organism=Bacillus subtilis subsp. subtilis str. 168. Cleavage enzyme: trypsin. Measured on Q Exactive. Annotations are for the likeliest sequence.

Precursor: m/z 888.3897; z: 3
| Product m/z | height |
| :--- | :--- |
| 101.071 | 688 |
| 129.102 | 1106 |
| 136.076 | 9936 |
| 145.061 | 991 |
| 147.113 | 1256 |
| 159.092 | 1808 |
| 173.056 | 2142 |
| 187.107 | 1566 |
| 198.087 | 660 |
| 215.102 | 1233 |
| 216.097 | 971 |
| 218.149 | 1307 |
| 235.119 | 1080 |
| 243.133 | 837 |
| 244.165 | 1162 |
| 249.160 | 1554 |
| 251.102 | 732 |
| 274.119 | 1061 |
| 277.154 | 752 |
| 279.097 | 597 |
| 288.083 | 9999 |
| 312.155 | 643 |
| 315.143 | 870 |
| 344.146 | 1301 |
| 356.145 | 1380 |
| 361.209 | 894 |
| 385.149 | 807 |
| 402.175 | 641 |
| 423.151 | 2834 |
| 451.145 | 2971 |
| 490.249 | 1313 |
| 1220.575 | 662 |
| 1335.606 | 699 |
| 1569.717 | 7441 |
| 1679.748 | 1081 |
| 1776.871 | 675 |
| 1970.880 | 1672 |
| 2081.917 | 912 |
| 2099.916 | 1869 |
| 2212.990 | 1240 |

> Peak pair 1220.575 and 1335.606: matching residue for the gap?
Gap of 115.031 observed, consistent with residue mass 115.027 for aspartate (D).

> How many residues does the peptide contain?
Peptide length = 22 residues.

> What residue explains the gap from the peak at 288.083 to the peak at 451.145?
The gap is 163.062, which matches tyrosine (Y), residue mass 163.063.

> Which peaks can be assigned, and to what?
147.113 y1+ +K; 218.149 y2+ +A; 361.209 y3+ +E[Methyl]; 490.249 y4+ +E; 1220.575 y10+; 1335.606 y11+ +D; 1569.717 y13+ +PH; 1970.880 y16+ +SWQ; 2099.916 y17+ +E; 2212.990 y18+ +I; 173.056 b2+ +DG; 288.083 b3+ +D; 451.145 b4+ +Y; 129.102 y1-H2O+; 1679.748 y14-H2O+; 2081.917 y17-H2O+; 145.061 a2+; 423.151 a4+; 187.107 internal E[Methyl]A-CO; 215.102 internal E[Methyl]A; 235.119 internal PH; 243.133 internal IE; 249.160 internal YI-CO; 251.102 internal DY-CO; 274.119 internal SW; 277.154 internal YI; 279.097 internal DY; 315.143 internal WQ; 344.146 internal EE[Methyl]A; 402.175 internal SWQ; 101.071 Imm-Q; 136.076 Imm-Y; 159.092 Imm-W

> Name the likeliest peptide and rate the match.
DGDYIESWQPHDMTEQQIEE[Methyl]AK
Confidence: 85%
Close rivals: another sequence or form, probability 15%

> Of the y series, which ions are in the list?
y1, y2, y3, y4, y10, y11, y13, y16, y17 and y18.

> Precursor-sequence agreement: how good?
The calculated value is m/z 888.3904, and the resulting error is -0.8 ppm.

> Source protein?
Formate-dependent phosphoribosylglycinamide formyltransferase (purT, P39771), residues 219 to 240.

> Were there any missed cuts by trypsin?
Missed cleavages: none.